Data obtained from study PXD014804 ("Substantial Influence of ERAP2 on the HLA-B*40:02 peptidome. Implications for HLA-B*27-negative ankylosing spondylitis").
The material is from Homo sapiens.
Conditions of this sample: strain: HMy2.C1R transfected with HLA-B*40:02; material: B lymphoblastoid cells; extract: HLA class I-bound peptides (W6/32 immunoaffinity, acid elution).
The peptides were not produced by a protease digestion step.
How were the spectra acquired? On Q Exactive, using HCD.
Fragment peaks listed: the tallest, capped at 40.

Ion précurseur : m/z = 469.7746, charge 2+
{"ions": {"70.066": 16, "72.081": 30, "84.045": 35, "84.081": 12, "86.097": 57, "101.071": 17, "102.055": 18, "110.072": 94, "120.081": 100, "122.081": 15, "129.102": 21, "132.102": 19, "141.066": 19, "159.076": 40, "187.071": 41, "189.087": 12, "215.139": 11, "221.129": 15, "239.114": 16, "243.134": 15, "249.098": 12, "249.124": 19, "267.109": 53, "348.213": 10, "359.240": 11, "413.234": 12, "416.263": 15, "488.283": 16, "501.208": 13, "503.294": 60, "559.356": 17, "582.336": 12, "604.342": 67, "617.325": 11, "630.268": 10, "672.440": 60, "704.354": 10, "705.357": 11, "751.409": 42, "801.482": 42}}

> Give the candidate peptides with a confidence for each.
* HELVTRAL | very strong, 98%

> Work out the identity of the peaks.
132.102 [y1], 359.240 [y3], 559.356 [y5], 672.440 [y6], 801.482 [y7], 267.109 [b2], 249.098 [b2-H2O], 239.114 [a2], 72.081 [V immonium], 84.045 [E-H2O immonium], 86.097 [L/I immonium], 102.055 [E immonium], 110.072 [H immonium]

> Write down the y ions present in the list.
y1, y3, y5, y6 and y7.

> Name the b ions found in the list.
b2.